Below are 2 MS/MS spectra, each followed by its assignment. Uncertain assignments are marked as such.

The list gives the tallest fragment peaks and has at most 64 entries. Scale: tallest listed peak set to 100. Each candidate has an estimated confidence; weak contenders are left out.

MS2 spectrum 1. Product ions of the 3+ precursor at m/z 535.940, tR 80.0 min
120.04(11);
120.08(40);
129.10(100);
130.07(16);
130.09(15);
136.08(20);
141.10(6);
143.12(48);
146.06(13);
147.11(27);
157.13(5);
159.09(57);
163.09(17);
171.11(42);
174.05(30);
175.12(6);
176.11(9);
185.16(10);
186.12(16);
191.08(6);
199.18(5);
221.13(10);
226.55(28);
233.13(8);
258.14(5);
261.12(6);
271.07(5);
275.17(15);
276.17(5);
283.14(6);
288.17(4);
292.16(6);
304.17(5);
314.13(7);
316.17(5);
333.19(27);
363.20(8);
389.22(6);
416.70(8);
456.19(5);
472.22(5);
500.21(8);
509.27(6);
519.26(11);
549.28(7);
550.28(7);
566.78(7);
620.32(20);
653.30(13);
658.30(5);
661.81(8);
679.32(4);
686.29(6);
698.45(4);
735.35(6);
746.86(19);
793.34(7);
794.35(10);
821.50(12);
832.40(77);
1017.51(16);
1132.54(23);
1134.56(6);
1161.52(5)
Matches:
#1 IGLW(kyn)DGKPDTWWK	toss-up, 45%
#2 LGLW(kyn)DGKPDTWWK	toss-up, 45%
The sequence fits with Ile and with Leu.
Annotation, assuming the first:
mz,ion
129.10,y1-H2O
130.09,y1-NH3
143.12,a2
147.11,y1
159.09,immonium W
171.11,b2
186.12,internal GK
276.17,internal LW(kyn)-CO
304.17,internal LW(kyn)
314.13,internal PDT
316.17,y2-NH3
333.19,y2
416.70,y6++
500.21,internal PDTW
509.27,y8++
519.26,y3
566.78,y9++
620.32,y4
653.30,y10-NH3++
661.81,y10++
686.29,internal PDTWW
735.35,y5
746.86,y12++
832.40,y6
1017.51,y8
1132.54,y9

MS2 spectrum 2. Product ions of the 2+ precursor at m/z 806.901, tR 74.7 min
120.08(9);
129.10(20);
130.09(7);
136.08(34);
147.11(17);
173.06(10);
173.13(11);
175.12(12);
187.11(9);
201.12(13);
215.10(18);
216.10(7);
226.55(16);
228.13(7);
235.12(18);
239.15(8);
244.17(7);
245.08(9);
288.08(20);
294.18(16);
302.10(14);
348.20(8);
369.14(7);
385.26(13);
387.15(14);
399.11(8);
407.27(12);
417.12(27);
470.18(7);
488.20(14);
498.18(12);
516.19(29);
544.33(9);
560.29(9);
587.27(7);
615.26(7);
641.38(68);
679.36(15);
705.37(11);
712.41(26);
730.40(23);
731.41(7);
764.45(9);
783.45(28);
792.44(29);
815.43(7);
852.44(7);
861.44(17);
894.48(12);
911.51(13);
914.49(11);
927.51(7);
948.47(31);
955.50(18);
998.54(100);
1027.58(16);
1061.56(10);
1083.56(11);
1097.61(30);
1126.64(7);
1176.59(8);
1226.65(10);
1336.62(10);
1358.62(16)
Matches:
#1 VDGDEVSQAAPHLFK	toss-up, 50%
#2 VDGDEVSQAAPHIFK	toss-up, 50%
The sequence fits with Ile and with Leu.
Annotation, assuming the first:
mz,ion
120.08,immonium F
129.10,y1-H2O
130.09,y1-NH3
147.11,y1
173.06,internal DG
187.11,a2
215.10,b2
216.10,internal SQ
235.12,internal PH
245.08,internal DE
288.08,internal DGD
294.18,y2
302.10,internal GDE
348.20,internal PHL
369.14,b4-H2O
387.15,b4
407.27,y3
417.12,internal DGDE
488.20,a5
498.18,b5-H2O
516.19,b5
544.33,y4
587.27,a6
615.26,b6
641.38,y5
712.41,y6
783.45,y7
894.48,y8-NH3
911.51,y8
998.54,y9
1097.61,y10
1226.65,y11

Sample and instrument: organism=Fervidobacterium pennivorans DSM 9078. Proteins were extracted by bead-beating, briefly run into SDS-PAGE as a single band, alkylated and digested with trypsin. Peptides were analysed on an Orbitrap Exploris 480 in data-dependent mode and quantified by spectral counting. Conditions of this sample: strain: DSM 9078; genome: CP003260. Digestion enzyme: trypsin. Measured on Orbitrap Exploris 480.